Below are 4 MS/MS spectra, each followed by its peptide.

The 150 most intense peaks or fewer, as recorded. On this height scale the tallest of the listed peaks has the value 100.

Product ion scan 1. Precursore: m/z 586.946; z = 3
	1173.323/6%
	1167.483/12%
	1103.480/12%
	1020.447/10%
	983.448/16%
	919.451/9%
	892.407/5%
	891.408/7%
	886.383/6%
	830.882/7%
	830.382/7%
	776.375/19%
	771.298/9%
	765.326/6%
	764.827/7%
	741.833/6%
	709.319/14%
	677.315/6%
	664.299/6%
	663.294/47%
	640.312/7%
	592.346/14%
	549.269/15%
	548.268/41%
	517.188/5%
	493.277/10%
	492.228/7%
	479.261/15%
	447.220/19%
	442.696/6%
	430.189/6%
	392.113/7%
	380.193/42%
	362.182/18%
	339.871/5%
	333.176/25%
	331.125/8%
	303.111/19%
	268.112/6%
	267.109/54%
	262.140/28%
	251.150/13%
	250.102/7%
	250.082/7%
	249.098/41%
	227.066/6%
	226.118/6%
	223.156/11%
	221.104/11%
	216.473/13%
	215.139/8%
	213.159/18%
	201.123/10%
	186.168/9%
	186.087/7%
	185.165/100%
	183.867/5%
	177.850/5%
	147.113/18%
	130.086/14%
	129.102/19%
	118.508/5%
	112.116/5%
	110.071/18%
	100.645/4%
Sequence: VIEHIM[+15.9949]EDLDTNADK, 99%
Matched intensity: 83%
From protein: Protein S100-A9 (S100A9, P06702)
Neutral mass: 1757.816 Da
Order not fixed by the main ion series: none
Peaks accounted for: 110.07 immonium H, 129.10 y1-H2O, 130.09 y1-NH3, 147.11 y1, 185.17 a2, 186.09 internal NA, 186.17 a2 isotope, 213.16 b2, 223.16 internal HI-CO, 249.10 internal EH-H2O, 250.10 internal EH-H2O isotope, 251.15 internal HI, 262.14 y2, 267.11 internal EH, 268.11 internal EH isotope, 331.13 internal DTN, 333.18 y3, 362.18 internal IEH-H2O, 380.19 internal IEH, 392.11 internal M[+15.9949]ED, 430.19 y4-NH3, 447.22 y4, 479.26 b4, 492.23 b8++, 493.28 internal IEHI, 548.27 y5, 549.27 y5 isotope, 592.35 b5, 663.29 y6, 664.30 y6 isotope, 677.32 y12-CH4SO++, 709.32 y12++, 764.83 y13-H2O++, 765.33 y13-H2O++ isotope, 776.38 y7, 830.38 y14++, 830.88 y14++ isotope, 891.41 y8, 892.41 y8 isotope, 919.45 b8-CH4SO, 983.45 b8, 1020.45 y9, 1103.48 y10-CH4SO, 1167.48 y10

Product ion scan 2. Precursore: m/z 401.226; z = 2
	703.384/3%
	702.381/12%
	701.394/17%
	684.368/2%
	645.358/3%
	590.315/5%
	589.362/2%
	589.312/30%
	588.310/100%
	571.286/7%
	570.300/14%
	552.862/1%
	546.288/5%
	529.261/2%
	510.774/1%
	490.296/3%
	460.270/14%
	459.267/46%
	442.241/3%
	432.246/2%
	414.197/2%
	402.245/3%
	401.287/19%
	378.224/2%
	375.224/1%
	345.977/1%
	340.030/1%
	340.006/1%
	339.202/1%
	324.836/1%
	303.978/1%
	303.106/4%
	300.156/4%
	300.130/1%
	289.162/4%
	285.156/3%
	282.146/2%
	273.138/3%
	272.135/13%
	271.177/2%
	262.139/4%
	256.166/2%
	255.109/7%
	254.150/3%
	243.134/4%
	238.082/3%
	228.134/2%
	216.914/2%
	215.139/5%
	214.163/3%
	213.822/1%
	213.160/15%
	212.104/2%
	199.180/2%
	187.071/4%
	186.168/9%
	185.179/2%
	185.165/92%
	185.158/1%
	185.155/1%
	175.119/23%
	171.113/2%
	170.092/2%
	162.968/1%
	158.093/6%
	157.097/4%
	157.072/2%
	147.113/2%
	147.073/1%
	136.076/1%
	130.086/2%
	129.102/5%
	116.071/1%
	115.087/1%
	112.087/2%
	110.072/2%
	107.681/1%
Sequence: VGVNGLDK, 90%
Matched intensity: 9%
From protein: Osteoclast-stimulating factor 1 (OSTF1, Q92882)
Neutral mass: 800.437 Da
Order not fixed by the main ion series: none
Peaks accounted for: 129.10 a2, 130.09 y1-NH3, 147.11 y1, 157.10 b2, 256.17 b3, 262.14 y2, 375.22 y3, 432.25 y4, 529.26 y5-NH3, 546.29 y5, 645.36 y6, 684.37 y7-H2O, 702.38 y7, 703.38 y7 isotope

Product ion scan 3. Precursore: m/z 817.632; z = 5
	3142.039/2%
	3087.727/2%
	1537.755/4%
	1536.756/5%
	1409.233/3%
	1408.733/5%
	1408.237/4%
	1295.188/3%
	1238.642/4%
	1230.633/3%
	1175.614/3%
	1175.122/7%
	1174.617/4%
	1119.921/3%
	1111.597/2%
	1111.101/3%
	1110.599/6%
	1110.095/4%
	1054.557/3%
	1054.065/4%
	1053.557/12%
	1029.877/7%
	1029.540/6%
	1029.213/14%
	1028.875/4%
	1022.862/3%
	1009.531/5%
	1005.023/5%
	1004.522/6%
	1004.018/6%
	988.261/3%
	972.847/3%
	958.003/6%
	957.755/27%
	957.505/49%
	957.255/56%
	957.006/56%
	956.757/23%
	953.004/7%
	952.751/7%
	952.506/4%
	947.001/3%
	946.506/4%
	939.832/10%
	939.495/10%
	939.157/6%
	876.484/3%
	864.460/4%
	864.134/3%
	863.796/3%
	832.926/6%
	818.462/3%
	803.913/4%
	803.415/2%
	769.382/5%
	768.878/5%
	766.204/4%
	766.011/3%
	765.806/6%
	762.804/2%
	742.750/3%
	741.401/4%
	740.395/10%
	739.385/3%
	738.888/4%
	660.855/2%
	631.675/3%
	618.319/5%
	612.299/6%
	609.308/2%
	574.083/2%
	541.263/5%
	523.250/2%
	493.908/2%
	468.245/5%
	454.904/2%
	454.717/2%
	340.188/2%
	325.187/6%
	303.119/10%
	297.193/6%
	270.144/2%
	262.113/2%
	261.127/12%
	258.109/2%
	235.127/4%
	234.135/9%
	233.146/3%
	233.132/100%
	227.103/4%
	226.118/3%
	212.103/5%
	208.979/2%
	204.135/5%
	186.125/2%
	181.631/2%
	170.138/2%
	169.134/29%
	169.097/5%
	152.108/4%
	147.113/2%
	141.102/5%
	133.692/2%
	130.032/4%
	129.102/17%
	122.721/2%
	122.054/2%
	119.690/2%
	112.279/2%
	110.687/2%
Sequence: M[+15.9949]IPGGLSEAKPATPEIQEIVDKVKPQLEEKTNETYGK, 90%
Matched intensity: 46%
From protein: Cystatin-A (CSTA, P01040)
Neutral mass: 4083.124 Da
Order not fixed by the main ion series: M1-I2, P3-K10, P11-A12, P14-E15, K22-V23, P25-E33, T34-Y35
Peaks accounted for: 129.10 y1-H2O, 147.11 y1, 186.13 y2-H2O, 204.14 y2, 212.10 internal PGG, 233.13 a2, 234.14 a2 isotope, 261.13 b2, 270.14 internal PAT, 297.19 internal AKP, 325.19 internal IPGG, 340.19 internal PEI, 468.25 y4, 541.26 internal PGGLSE, 740.40 y19+++, 768.88 y13++, 769.38 y13++ isotope, 832.93 y14++, 863.80 y22+++, 864.13 y22+++ isotope, 939.16 y24+++, 939.50 y24+++ isotope, 939.83 y24+++ 2nd isotope, 946.51 y16++, 947.00 y16++ isotope, 972.85 y25+++, 1004.02 y17++, 1004.52 y17++ isotope, 1005.02 y17++ 2nd isotope, 1028.88 y27+++, 1029.21 y27+++ isotope, 1029.54 y27+++ 2nd isotope, 1029.88 y27+++ 3rd isotope, 1053.56 y18++, 1054.07 y18++ isotope, 1110.10 y19++, 1110.60 y19++ isotope, 1111.10 y19++ 2nd isotope, 1111.60 y19++ 3rd isotope, 1174.62 y20++, 1175.12 y20++ isotope, 1175.61 y20++ 2nd isotope, 1238.64 y21++, 1295.19 y22++, 1408.24 y24++, 1408.73 y24++ isotope, 1409.23 y24++ 2nd isotope, 1536.76 y13, 1537.76 y13 isotope

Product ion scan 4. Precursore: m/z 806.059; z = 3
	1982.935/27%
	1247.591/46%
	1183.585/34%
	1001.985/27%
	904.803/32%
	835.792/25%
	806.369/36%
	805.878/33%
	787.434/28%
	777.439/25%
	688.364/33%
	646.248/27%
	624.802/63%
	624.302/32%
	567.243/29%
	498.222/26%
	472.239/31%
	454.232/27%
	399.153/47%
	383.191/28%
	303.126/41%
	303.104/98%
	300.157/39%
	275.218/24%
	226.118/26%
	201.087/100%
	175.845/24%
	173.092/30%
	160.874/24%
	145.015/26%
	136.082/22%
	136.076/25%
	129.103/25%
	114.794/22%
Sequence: AEVTAPDGEVSLPSM[+15.9949]EVDVQAQK, 90%
Matched intensity: 42%
From protein: Protein AHNAK2 (AHNAK2, Q8IVF2)
Neutral mass: 2415.155 Da
Order not fixed by the main ion series: A1-E2, T4-A5, P6-L12, P13-E16, D18-K23
Peaks accounted for: 129.10 y1-H2O, 173.09 a2, 201.09 b2, 300.16 b3, 383.19 b4-H2O, 399.15 internal PDGE, 454.23 b5-H2O, 472.24 b5, 498.22 internal PDGEV, 624.30 y11++, 688.36 y6, 787.43 y7, 1247.59 y11

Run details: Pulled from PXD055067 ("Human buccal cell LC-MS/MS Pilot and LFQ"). Taxon: Homo sapiens. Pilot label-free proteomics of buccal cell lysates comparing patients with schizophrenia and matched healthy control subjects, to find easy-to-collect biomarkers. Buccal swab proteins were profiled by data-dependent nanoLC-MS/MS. The proteins were cleaved with trypsin. Fragmentation was carried out by HCD, with Q Exactive HF-X as the instrument.